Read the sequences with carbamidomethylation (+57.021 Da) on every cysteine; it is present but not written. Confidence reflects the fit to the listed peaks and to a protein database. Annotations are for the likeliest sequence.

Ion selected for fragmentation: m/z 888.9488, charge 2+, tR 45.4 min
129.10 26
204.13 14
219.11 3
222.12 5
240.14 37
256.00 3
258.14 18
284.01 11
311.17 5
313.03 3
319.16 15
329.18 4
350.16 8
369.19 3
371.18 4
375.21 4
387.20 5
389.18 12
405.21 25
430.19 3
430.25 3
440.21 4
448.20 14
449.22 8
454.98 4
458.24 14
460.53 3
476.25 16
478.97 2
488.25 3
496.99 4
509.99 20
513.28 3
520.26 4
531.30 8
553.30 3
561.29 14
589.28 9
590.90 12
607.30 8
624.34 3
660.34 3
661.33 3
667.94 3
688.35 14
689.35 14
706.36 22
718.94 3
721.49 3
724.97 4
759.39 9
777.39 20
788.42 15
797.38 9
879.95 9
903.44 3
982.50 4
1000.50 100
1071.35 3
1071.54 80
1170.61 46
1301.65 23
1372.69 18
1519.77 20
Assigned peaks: 1000.50 is y9, 1071.54 is y10, 1170.61 is y11, 240.14 is b2-H2O, 129.10 is y1-H2O, 405.21 is b3, 1301.65 is y12, 706.36 is b6, 1519.77 is y14, 777.39 is b7, 258.14 is b2, 1372.69 is y13, 476.25 is b4, 788.42 is y7, 319.16 is y3, 689.35 is y6, 204.13 is y2, 688.35 is b6-H2O, 561.29 is y5, 458.24 is b4-H2O, 448.20 is y4, 879.95 is precursor-H2O^2+, 759.39 is b7-H2O, 589.28 is b5-H2O, 607.30 is b5, 350.16 is int. FAM, 449.22 is int. FAMV, 387.20 is b3-H2O, 982.50 is y9-H2O, 440.21 is int. PDVQ, 903.44 is y8, 430.19 is y4-H2O, 553.30 is int. PDVQI, 219.11 is int. FA
Top hit: EKFAMVAPDVQIEDGK
How sure: 0.99
Alternatives: none found
Modified residues: none
Chemical formula: C78H125N19O26S
Mass error: +3.7 ppm
Matched intensity: 81%
Organism: Homo sapiens

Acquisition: Sample from Homo sapiens. The proteins underwent trypsin digestion. The spectra were recorded with HCD fragmentation.